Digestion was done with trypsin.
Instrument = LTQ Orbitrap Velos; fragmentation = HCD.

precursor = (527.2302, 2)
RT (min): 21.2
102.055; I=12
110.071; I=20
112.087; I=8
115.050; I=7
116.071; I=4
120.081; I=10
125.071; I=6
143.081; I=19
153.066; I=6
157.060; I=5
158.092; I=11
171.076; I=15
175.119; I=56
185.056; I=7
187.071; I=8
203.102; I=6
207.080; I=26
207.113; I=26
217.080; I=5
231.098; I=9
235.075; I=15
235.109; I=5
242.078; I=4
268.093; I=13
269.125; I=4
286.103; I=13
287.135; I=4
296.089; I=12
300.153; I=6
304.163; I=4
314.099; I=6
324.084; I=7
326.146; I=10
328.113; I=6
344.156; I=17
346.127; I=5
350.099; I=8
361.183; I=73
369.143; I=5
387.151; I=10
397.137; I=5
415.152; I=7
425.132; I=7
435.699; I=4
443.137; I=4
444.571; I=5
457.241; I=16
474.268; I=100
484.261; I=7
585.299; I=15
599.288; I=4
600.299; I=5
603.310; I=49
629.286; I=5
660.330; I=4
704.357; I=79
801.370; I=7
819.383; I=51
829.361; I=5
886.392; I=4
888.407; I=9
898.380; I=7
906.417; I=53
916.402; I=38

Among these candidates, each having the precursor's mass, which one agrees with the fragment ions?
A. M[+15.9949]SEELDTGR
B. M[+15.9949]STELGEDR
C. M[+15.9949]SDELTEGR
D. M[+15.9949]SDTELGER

Choice D (M[+15.9949]SDTELGER). Count the b and y ions that match: 4 for A, 4 for B, 7 for C and 10 for D.

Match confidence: 99%
Peak labels:
474.268 y4
704.357 y6
361.183 y3
175.119 y1
906.417 y8
819.383 y7
603.310 y5
207.080 a2
344.156 y3-NH3
457.241 y4-NH3
171.076 b2-CH4SO
235.075 b2
585.299 y5-H2O
286.103 b3-CH4SO
102.055 imm. E
158.092 y1-NH3
387.151 b4-CH4SO
888.407 y8-H2O
231.098 internal TE
350.099 b3
187.071 internal GE
112.087 imm. R-NH3
801.370 y7-H2O
328.113 internal DTE-H2O
203.102 internal TE-CO
300.153 internal ELG
346.127 internal DTE
304.163 y2
287.135 y2-NH3